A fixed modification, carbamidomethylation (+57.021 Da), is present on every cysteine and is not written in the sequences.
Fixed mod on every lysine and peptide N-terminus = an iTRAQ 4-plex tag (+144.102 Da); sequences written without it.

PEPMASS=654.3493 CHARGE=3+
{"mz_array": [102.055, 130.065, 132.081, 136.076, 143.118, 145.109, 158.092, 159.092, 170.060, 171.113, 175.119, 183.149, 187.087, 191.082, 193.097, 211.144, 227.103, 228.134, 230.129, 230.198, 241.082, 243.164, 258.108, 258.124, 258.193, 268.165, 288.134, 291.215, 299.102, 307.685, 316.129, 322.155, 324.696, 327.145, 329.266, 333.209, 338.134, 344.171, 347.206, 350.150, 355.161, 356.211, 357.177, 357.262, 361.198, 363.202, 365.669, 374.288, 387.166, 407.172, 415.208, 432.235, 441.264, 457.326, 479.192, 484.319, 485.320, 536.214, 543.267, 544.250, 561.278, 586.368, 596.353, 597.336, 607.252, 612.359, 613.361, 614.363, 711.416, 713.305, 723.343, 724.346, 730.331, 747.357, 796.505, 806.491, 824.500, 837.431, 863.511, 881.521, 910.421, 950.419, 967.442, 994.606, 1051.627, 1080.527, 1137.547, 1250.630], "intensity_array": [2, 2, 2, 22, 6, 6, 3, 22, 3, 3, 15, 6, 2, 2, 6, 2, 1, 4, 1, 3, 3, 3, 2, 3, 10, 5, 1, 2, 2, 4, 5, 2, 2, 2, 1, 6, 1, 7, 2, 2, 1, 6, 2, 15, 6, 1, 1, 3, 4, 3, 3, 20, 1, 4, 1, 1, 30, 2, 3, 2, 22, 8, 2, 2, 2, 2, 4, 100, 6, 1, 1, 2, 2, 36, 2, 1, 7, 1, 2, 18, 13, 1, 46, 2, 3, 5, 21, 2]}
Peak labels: 175.119: y1, 361.198: y2, 432.235: y3, 561.278: y4, 747.357: y5, 910.421: y6, 967.442: y7, 1080.527: y8, 1137.547: y9, 1250.630: y10, 258.193: b1, 357.262: b2, 485.320: b3, 614.363: b4, 711.416: b5, 824.500: b6, 881.521: b7, 994.606: b8, 1051.627: b9, 158.092: y1-NH3, 344.171: y2-NH3, 415.208: y3-NH3, 543.267: y4-H2O, 544.250: y4-NH3, 730.331: y5-NH3, 365.669: y5-NH3++, 950.419: y7-NH3, 596.353: b4-H2O, 597.336: b4-NH3, 806.491: b6-H2O, 863.511: b7-H2O, 230.198: a1, 329.266: a2, 457.326: a3, 586.368: a4, 796.505: a6, 143.118: internal LG-CO, 171.113: internal LG, 183.149: internal PL-CO, 211.144: internal PL, 227.103: internal EP, 228.134: internal VQ, 230.129: internal AW-CO, 258.108: internal QE, 258.124: internal AW, 268.165: internal PLG, 288.134: internal WE-CO, 316.129: internal WE, 322.155: internal YW-CO, 350.150: internal YW, 355.161: internal QEP, 357.177: internal VQE, 387.166: internal WEA, 407.172: internal GYW, 479.192: internal YWE, 536.214: internal GYWE, 102.055: Imm-E, 136.076: Imm-Y, 159.092: Imm-W, 145.109: whole tag
Candidate peptides:
* IVQEPLGLGYWEAWR - firm, 99%
Modifications: only the fixed ones
Formula: C91[13C]3H137N22[15N]O23
Monoisotopic mass: 1960.0329 Da
Precursor error: -3.5 ppm
Intensity explained: 88%
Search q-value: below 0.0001
Stretches of unproven order: none

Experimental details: Origin (species): Mus musculus. The sample: material: sperm; itraq mix: Cmtm4 knockout and wild type. The digest was prepared with trypsin. Measured on Q Exactive.